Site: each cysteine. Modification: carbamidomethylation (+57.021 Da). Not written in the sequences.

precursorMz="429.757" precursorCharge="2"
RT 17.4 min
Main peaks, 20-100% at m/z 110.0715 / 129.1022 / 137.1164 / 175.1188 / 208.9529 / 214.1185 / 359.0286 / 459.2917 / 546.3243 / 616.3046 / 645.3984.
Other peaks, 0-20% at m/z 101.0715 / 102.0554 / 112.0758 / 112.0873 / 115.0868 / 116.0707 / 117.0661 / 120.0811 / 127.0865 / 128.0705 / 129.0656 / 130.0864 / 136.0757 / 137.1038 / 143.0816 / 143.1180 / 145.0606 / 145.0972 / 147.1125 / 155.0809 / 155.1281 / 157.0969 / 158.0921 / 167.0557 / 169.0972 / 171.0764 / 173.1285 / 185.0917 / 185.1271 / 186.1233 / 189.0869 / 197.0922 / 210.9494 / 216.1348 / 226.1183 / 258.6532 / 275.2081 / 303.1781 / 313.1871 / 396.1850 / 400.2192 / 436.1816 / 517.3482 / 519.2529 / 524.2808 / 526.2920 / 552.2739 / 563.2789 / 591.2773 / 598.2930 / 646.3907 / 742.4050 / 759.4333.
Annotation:
y1	147.11
y2	275.21
y4	459.29
y5	546.32
y6	645.40
y7	759.43
b2	214.12
b3	313.19
b4	400.22
y1-H2O	129.10
y1-NH3	130.09
y7-NH3	742.41
b2-NH3	197.09
a2	186.12
Sequence: VNVSPSKK [confident, 99%]
Elemental formula: C37H67N11O12 | Monoisotopic mass: 857.4971 Da | Cleavages seen: 6 of 7 | Taxon: Homo sapiens | Observed mass: 857.499 Da | Order not shown by the fragments: P5-S6

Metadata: Sample organism: Homo sapiens. Recorded for this sample: material: breast tumour tissue (FFPE) spiked with super-SILAC mix. Digest: trypsin. The spectra were recorded with HCD fragmentation.